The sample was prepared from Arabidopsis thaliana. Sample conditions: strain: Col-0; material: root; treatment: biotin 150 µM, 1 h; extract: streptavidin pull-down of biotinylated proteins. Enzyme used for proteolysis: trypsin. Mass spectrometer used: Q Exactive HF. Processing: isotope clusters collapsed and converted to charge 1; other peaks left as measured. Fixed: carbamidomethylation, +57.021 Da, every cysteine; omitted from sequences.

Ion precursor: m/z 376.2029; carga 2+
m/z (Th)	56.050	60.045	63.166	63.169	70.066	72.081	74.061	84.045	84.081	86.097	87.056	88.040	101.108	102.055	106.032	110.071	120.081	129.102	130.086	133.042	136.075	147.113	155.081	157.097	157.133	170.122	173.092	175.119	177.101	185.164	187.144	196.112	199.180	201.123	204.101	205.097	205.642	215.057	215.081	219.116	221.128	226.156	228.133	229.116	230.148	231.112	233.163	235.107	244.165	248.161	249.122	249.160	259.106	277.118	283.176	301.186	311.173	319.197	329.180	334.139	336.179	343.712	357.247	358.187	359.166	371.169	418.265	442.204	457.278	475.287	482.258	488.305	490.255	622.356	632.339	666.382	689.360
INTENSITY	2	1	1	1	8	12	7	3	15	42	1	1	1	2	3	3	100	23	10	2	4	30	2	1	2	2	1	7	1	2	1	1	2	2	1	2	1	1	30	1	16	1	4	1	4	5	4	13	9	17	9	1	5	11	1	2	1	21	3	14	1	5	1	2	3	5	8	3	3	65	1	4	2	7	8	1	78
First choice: (fo)-TFGVATK, 80%; T(fo)FGVATK, 5%
Organism: Arabidopsis thaliana; Precursor neutral mass: 750.391 Da
Fragment assignments, taking the likeliest candidate: {"147.113": "y_1", "248.161": "y_2", "319.197": "y_3", "418.265": "y_4", "475.287": "y_5", "622.356": "y_6", "277.118": "b_2", "334.139": "b_3", "129.102": "y_1-H2O", "130.086": "y_1-NH3", "230.148": "y_2-H2O", "301.186": "y_3-H2O", "201.123": "y_4-NH3++", "457.278": "y_5-H2O", "259.106": "b_2-H2O", "102.055": "a_1", "249.122": "a_2", "155.081": "int(AT-H2O)", "157.097": "int(GV)", "173.092": "int(AT)", "177.101": "int(FG-CO)", "205.097": "int(FG)", "228.133": "int(GVA)", "329.180": "int(GVAT)", "72.081": "V immonium", "74.061": "T immonium", "84.081": "K-NH3 immonium", "101.108": "K immonium", "120.081": "F immonium"}